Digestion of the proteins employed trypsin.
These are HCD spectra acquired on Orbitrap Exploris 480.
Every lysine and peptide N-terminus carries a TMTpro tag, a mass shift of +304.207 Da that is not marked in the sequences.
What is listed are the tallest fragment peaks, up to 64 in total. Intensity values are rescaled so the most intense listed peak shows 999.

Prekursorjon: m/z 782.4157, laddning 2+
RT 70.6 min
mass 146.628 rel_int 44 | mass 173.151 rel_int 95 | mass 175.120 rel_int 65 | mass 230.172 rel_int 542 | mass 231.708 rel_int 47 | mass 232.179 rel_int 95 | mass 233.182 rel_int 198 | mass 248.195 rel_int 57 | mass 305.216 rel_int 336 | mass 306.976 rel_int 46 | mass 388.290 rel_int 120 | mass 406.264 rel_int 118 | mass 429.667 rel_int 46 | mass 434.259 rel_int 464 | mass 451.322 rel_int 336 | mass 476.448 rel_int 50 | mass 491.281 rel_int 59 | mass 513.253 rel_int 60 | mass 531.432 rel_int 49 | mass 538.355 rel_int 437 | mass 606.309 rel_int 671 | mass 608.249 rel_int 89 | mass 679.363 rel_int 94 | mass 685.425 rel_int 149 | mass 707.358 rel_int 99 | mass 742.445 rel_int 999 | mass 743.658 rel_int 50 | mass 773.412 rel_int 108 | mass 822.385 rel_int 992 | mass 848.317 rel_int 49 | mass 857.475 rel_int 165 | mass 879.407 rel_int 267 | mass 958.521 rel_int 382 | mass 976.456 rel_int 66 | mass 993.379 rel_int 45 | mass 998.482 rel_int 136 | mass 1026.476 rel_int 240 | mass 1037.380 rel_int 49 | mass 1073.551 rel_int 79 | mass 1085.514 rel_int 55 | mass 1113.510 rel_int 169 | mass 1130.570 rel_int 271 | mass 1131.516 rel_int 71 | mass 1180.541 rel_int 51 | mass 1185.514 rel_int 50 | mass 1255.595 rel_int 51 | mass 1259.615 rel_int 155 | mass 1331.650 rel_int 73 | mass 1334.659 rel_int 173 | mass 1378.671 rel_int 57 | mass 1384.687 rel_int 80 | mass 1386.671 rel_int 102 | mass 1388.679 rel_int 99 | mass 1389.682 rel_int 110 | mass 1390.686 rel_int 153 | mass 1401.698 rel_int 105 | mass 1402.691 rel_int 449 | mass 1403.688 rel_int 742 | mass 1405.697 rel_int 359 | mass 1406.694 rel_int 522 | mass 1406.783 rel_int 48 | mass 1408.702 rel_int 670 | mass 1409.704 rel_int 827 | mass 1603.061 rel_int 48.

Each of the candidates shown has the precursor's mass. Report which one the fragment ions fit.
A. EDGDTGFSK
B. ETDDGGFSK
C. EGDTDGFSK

C.

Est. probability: 99%
Peak identities: tag ion at 305.216 | a1 at 406.264 | b1 at 434.259 | y1 at 451.322 | b2 at 491.281 | y2 at 538.355 | b3 at 606.309 | a4 at 679.363 | y3 at 685.425 | b4 at 707.358 | y4 at 742.445 | precursor-18^2 at 773.412 | b5 at 822.385 | y5 at 857.475 | b6 at 879.407 | y6 at 958.521 | a7 at 998.482 | b7 at 1026.476 | y7 at 1073.551 | a8 at 1085.514 | b8 at 1113.510 | y8 at 1130.570